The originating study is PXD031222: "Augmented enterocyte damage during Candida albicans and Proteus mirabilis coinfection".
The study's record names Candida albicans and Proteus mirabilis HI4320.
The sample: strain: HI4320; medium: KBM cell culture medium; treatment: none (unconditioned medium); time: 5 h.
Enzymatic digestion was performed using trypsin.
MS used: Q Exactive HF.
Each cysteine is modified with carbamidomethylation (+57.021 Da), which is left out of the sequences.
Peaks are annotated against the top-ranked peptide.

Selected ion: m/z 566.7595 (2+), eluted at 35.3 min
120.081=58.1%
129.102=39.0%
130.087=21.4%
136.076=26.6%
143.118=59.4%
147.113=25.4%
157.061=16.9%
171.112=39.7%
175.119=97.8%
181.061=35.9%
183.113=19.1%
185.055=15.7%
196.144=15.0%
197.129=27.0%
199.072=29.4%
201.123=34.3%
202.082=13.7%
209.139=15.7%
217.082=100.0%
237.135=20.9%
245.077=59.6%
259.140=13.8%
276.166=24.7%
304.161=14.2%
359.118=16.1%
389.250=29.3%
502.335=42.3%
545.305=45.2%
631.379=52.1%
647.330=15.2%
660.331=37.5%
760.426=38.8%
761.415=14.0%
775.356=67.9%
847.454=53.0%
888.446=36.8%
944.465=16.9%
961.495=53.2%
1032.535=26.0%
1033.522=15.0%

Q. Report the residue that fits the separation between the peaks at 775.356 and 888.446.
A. With a residue mass of 113.084, leucine or isoleucine (L/I) matches the gap of 113.090.

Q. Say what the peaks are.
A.
y1: 175.119
a2: 217.082
b2: 245.077
y2: 304.161
internal DDQ: 359.118
y4: 545.305
y5: 660.331
y6: 775.356
y7: 888.446

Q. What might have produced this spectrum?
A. DEIDDQIER (confidence 99%)
Probable co-eluting peptide: VANSEELLTR/2 at m/z 566.30, with b2 171.112, y2 276.166, y3 389.250, y4 502.335, y5 631.379, y7 847.454, y8 961.495, y9 1032.535